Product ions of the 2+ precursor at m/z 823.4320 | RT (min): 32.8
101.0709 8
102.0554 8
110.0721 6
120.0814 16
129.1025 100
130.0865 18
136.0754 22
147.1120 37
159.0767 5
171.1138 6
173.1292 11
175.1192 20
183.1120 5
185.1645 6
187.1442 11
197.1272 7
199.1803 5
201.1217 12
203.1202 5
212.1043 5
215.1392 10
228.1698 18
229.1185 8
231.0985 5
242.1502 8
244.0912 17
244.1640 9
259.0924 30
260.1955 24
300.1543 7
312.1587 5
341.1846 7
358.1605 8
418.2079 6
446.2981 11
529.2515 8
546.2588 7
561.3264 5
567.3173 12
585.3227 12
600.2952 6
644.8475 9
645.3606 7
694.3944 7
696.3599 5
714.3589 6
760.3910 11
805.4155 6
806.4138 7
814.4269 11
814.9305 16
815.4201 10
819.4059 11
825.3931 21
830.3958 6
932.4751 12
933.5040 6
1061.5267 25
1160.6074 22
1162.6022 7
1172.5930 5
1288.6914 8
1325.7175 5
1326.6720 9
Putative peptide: EEVKVEIEEDSVLK
Confidence: 99%
Chemical formula: C71H120N16O28; Theoretical neutral mass: 1644.8458 Da; Error: +2.2 ppm; Intensity explained: 52%; Cleavages seen: 10 of 13; Source protein: 17.6 kDa class I heat shock protein 2 (HSP17.6B, Q9ZW31); Order taken from the database: S11-V12
Fragment assignments: 147.1120 (y1+) | 260.1955 (y2+) | 446.2981 (y4+) | 561.3264 (y5+) | 819.4059 (y7+) | 932.4751 (y8+) | 1061.5267 (y9+) | 1160.6074 (y10+) | 1288.6914 (y11+) | 644.8475 (y11++) | 694.3944 (y12++) | 259.0924 (b2+) | 358.1605 (b3+) | 585.3227 (b5+) | 714.3589 (b6+) | 129.1025 (y1-H2O+) | 130.0865 (y1-NH3+) | 567.3173 (b5-H2O+) | 696.3599 (b6-H2O+) | 102.0554 (a1+) | 231.0985 (a2+) | 814.4269 (precursor-H2O++) | 814.9305 (precursor-NH3++)

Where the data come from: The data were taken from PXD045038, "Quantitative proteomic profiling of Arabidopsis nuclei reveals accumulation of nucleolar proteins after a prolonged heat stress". The biological material was derived from Arabidopsis thaliana. Digestion protease: trypsin. MS used: Q Exactive Plus.